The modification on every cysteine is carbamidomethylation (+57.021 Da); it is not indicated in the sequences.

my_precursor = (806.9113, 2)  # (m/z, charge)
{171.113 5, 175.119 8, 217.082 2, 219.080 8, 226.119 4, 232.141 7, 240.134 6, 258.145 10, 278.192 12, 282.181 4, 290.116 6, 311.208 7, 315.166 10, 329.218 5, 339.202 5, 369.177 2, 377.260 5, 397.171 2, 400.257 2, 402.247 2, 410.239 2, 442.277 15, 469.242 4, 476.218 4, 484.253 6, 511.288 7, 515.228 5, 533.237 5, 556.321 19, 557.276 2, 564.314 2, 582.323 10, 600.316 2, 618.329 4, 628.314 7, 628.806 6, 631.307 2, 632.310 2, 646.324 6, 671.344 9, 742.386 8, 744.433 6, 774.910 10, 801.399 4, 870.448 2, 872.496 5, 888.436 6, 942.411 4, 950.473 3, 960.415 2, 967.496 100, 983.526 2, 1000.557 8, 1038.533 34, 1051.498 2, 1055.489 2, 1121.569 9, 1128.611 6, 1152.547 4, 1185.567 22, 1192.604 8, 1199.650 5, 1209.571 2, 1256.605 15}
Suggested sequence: IGSVAM(+15.99)APQADNPLGR [0.99]
Elemental formula: C67H113N21O23S | Theoretical neutral mass: 1611.8039 Da | Error: +2.6 ppm | Intensity explained: 74% | Organism: Homo sapiens | Neutral mass: 1611.808 Da | Order not shown by the fragments: I1-G2, P13-L14
Assigned peaks: 171.113 = b2 | 175.119 = y1 | 219.080 = int(AM(+15.99)) | 226.119 = int(PQ) | 232.141 = y2 | 240.134 = b3-H2O | 258.145 = b3 | 290.116 = int(AM(+15.99)A) | 315.166 = int(GSVA) | 339.202 = b4-H2O | 410.239 = b5-H2O | 442.277 = y4 | 484.253 = y9++ | 511.288 = b6-CH4SO | 556.321 = y5 | 557.276 = b6-H2O | 582.323 = b7-CH4SO | 618.329 = a7 | 628.314 = b7-H2O | 628.806 = y12++ | 646.324 = b7 | 671.344 = y6 | 742.386 = y7 | 774.910 = parent-CH4SO++ | 870.448 = y8 | 950.473 = y9-NH3 | 967.496 = y9 | 1038.533 = y10 | 1121.569 = y11-CH4SO | 1185.567 = y11 | 1192.604 = y12-CH4SO | 1256.605 = y12

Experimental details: The origin of the sample is Homo sapiens. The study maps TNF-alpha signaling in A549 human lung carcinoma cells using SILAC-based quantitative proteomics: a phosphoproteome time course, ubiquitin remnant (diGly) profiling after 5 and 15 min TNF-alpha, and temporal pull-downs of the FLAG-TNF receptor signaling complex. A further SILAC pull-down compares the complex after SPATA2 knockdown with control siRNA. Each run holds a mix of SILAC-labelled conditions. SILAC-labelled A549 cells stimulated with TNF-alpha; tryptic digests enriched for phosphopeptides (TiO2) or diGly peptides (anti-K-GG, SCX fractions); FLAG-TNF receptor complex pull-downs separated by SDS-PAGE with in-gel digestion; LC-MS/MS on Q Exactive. Conditions of this sample: strain: A549; material: cells; treatment: TNF-alpha; extract: FLAG-TNF receptor complex pull-down, in-gel digestion; method: SILAC labelling; fraction: 1. Digest: trypsin. Fragment ions were generated by HCD.